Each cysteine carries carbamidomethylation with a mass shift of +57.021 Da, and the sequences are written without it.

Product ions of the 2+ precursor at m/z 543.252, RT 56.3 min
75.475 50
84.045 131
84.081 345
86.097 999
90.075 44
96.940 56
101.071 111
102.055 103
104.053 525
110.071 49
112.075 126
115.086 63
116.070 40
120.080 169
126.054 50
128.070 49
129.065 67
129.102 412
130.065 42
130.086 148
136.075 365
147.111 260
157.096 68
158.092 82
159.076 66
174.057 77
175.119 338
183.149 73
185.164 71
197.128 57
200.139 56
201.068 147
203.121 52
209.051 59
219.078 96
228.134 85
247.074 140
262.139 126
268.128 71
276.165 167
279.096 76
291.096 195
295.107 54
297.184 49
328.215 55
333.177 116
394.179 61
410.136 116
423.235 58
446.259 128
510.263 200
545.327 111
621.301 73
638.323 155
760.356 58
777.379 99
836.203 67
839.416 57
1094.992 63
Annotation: y1 +K 147.111, y2 +D 262.139, y3 +A 333.177, y4 +L 446.259, y5 +V 545.327, b2 +MD 247.074, b3 +Y 410.136, y1-H2O 129.102, y1-NH3 130.086, a2 219.078, int DY 279.096, int YM 295.107, int YMV 394.179, K-NH3 immonium 84.081, L/I immonium 86.097, M immonium 104.053, Y immonium 136.075
Rank 1: MDYMVLADK
Probability: 0.99
Elemental formula: C47H76N10O15S2 | From protein: Biotin synthase (bioB, A0A0K2GA04) | Neutral mass: 1084.489 Da | Order not fixed by the main ion series: M1-D2

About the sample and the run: Species: Nitrospira moscoviensis. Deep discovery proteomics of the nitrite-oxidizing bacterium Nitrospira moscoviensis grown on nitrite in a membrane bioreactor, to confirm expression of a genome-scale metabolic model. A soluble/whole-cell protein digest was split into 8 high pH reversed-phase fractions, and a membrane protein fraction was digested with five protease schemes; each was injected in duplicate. Conditions of this sample: run type: fraction series; strain: M-1; genome: NZ_CP011801.1; material: cells; medium: NOB mineral salts medium with nitrite; setting: membrane bioreactor, steady state; extract: soluble protein fraction, high pH reversed-phase fractionated; fraction: high pH fraction 3. Protease: trypsin. Mass spectrometer used: Q Exactive.